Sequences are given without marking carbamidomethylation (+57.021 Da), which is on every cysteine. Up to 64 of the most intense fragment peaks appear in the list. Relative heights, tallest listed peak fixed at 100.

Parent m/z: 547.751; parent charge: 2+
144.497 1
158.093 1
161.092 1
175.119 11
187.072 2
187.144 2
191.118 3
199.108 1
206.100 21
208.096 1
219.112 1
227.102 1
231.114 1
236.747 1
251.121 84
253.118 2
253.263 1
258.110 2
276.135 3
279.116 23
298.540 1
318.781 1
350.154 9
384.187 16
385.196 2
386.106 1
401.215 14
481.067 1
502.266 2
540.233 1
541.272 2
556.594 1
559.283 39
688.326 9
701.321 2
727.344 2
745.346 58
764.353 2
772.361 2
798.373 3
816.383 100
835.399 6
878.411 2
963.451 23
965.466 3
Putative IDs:
#1 MFAGEGTPER: secure
Chemical formula: C46H71N13O16S
Theoretical neutral mass: 1093.4862 Da
Explained intensity: 87%
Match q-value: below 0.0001
Protein: Fused isobutyryl-CoA mutase (icmF, A0A162G9V9)
Residues: 581-590
Organism: Bdellovibrio bacteriovorus
Observed mass: 1093.487 Da
Order not shown by the fragments: P8-E9
Peak assignments: [(158.093, "y1-NH3"), (175.119, "y1"), (187.072, "int. GE"), (191.118, "int. FA-CO"), (199.108, "int. TP"), (219.112, "int. FA"), (227.102, "int. PE"), (251.121, "a2"), (258.110, "int. AGE"), (276.135, "int. FAG"), (279.116, "b2"), (350.154, "b3"), (384.187, "y3-NH3"), (401.215, "y3"), (502.266, "y4"), (541.272, "y5-H2O"), (559.283, "y5"), (688.326, "y6"), (727.344, "y7-H2O"), (745.346, "y7"), (798.373, "y8-H2O"), (816.383, "y8"), (963.451, "y9")]

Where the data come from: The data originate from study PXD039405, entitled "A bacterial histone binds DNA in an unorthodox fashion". Experimental condition: organism: Bdellovibrio bacteriovorus; material: cells; extract: whole cell extract; method: Q Exactive, HCD, 120 min gradient. Cleavage enzyme: trypsin. Fragmentation: HCD.